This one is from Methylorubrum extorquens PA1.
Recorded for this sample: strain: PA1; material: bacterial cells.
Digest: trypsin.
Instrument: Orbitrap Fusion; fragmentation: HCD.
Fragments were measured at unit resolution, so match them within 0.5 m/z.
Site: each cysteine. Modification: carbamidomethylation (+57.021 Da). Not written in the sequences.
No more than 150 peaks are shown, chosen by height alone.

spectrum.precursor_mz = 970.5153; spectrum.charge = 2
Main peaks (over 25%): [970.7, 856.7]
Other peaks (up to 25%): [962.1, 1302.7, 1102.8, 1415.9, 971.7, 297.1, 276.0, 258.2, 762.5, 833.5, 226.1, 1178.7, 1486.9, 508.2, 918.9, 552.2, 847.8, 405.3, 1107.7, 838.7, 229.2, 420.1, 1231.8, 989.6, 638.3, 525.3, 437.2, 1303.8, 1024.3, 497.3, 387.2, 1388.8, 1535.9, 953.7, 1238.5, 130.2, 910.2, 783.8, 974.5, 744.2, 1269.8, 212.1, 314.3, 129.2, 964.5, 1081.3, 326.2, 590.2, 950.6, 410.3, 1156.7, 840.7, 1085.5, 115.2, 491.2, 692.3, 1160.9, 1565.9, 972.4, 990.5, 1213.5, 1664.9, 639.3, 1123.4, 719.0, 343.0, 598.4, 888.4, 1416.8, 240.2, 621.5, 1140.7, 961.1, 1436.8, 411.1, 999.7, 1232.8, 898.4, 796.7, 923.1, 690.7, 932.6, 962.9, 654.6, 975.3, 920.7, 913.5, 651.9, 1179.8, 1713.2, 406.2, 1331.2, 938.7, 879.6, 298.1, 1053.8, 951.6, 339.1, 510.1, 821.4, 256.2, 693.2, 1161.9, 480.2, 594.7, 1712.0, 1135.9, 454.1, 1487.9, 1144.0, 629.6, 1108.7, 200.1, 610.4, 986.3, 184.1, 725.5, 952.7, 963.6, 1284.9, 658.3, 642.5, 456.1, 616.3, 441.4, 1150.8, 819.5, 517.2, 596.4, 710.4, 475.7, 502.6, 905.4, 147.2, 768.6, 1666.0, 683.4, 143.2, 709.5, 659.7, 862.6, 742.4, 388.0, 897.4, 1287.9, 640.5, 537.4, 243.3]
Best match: NNPQALAELRAPLFEEK
Match probability: 0.99
Mods: none; Monoisotopic mass: 1939.0163 Da; Explained intensity: 37%; Bonds covered: 14 of 16; Protein: Trigger factor (tig, A9W5F4); Protein positions: 407-423; Organism: Methylorubrum extorquens; Observed mass: 1939.016 Da; Residues the ladder does not order: P12-L13
Fragment matches:
129.2	y1-H2O
130.2	y1-NH3
147.2	y1
212.1	b2-NH3
229.2	b2
258.2	y2-H2O
276.0	y2
326.2	b3
387.2	y3-H2O
405.3	y3
406.2	y3 13C
437.2	b4-NH3
497.3	a5
508.2	b5-NH3
525.3	b5
552.2	y4
610.4	a6
621.5	b6-NH3
638.3	b6
639.3	b6 13C
692.3	b7-NH3
709.5	b7
762.5	y6
821.4	b8-NH3
833.5	y7
847.8	y15-H2O²⁺
856.7	y15²⁺
989.6	y8
990.5	y8 13C
1102.8	y9
1107.7	b10
1108.7	b10 13C
1178.7	b11
1179.8	b11 13C
1231.8	y10
1232.8	y10 13C
1302.7	y11
1303.8	y11 13C
1388.8	b13
1415.9	y12
1416.8	y12 13C
1486.9	y13
1487.9	y13 13C
1535.9	b14
1664.9	b15
1666.0	b15 13C
1712.0	y15